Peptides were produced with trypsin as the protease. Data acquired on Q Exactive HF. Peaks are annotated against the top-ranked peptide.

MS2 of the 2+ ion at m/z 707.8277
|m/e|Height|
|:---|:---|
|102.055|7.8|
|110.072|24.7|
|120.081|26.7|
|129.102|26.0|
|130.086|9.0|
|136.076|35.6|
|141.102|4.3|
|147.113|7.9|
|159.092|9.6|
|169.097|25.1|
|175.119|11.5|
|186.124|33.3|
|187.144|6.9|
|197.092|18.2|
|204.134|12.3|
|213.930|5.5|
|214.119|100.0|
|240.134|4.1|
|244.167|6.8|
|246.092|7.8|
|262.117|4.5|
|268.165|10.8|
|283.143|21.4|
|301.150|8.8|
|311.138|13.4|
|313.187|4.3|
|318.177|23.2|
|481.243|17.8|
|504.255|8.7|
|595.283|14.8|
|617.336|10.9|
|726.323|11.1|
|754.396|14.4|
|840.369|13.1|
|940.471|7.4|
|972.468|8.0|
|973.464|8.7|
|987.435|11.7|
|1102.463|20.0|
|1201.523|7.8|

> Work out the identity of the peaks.
* 147.113 = y1
* 204.134 = y2
* 318.177 = y3
* 481.243 = y4
* 595.283 = y5
* 726.323 = y6
* 840.369 = y7
* 987.435 = y8
* 1102.463 = y9
* 1201.523 = y10
* 214.119 = b2
* 313.187 = b3
* 129.102 = y1-H2O
* 130.086 = y1-NH3
* 301.150 = y3-NH3
* 197.092 = b2-NH3
* 186.124 = a2
* 246.092 = internal NM
* 262.117 = internal FN
* 120.081 = F immonium
* 136.076 = Y immonium

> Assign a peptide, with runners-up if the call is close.
1. VNVDFNMNYNGK [confident]
Probably mixed in: YFYWHLTNNR [z=2] - y1 175.119, b2 311.138, y4 504.255, y5 617.336, y6 754.396, y7 940.471